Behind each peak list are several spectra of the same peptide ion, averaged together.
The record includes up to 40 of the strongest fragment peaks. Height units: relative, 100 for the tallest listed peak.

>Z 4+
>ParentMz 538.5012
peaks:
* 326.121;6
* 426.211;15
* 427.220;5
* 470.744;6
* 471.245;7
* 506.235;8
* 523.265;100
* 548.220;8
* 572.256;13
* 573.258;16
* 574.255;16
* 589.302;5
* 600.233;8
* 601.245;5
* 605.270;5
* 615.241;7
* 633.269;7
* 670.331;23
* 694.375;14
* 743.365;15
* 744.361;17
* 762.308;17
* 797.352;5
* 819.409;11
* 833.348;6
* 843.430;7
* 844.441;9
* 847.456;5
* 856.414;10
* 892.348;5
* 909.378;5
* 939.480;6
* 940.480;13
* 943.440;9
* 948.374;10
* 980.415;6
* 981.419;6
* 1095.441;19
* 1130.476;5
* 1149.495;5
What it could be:
1. FGYQHEFADISWFPGHGR | 0.99
PTMs: none; Molecular formula: C102H131N27O26; Calculated monoisotopic mass: 2149.9759 Da; Backbone bonds with an ion: 10 of 17; Residues whose order the peaks leave open: F1-H5, G15-R18
Assigned peaks:
426.21: y4
523.27: y5
670.33: y6
856.41: y7
943.44: y8
633.27: b5
762.31: b6
909.38: b7
980.42: b8
1095.44: b9
548.22: b9^2
506.24: y5-NH3
892.35: b7-NH3
605.27: a5
427.22: y4 isotope
981.42: b8 isotope

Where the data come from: The sample derives from Zea mays. Fragmentation mode: CID.